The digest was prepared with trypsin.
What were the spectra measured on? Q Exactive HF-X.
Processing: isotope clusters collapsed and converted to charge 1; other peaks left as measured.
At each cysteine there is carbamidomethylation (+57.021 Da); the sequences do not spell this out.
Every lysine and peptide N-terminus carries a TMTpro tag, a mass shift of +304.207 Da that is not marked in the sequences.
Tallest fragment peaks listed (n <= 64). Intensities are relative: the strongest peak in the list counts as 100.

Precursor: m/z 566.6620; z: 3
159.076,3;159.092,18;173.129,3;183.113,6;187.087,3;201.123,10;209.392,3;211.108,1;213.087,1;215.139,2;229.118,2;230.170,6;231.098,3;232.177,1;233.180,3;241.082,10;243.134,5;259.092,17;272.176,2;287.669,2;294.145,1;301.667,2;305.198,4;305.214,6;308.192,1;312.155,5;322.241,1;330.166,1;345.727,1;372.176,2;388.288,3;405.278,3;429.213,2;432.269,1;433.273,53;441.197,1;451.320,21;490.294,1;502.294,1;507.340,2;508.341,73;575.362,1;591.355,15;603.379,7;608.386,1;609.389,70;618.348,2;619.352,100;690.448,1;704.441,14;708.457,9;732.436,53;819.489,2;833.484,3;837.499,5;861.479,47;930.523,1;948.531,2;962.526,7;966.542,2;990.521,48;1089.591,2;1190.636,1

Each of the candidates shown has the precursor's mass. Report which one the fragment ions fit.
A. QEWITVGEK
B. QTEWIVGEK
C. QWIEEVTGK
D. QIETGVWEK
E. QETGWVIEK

Select C (QWIEEVTGK). The counts of b and y ions that match are 5 for A, 3 for B, 14 for C, 3 for D and 2 for E.

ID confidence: very strong
Annotated peaks:
m/z 619.352: b2
m/z 508.341: y2
m/z 609.389: y3
m/z 732.436: b3
m/z 433.273: b1
m/z 990.521: b5
m/z 861.479: b4
m/z 451.320: y1
m/z 159.092: imm. W
m/z 259.092: int EE
m/z 591.355: a2
m/z 704.441: a3
m/z 201.123: int VT
m/z 241.082: int EE-H2O
m/z 708.457: y4
m/z 962.526: a5
m/z 305.214: cleaved tag
m/z 183.113: int VT-H2O
m/z 243.134: int IE
m/z 312.155: int EVT-H2O
m/z 837.499: y5
m/z 305.198: y3^2
m/z 405.278: a1
m/z 231.098: int EE-CO
m/z 159.076: int TG
m/z 173.129: int VT-CO
m/z 833.484: a4
m/z 966.542: y6
m/z 1089.591: b6
m/z 429.213: int WIE
m/z 372.176: int IEE
m/z 819.489: y5-H2O
m/z 229.118: int EV
m/z 948.531: y6-H2O
m/z 215.139: int IE-CO
m/z 690.448: y4-H2O
m/z 330.166: int EVT
m/z 345.727: y4-H2O^2
m/z 211.108: int EV-H2O
m/z 1190.636: b7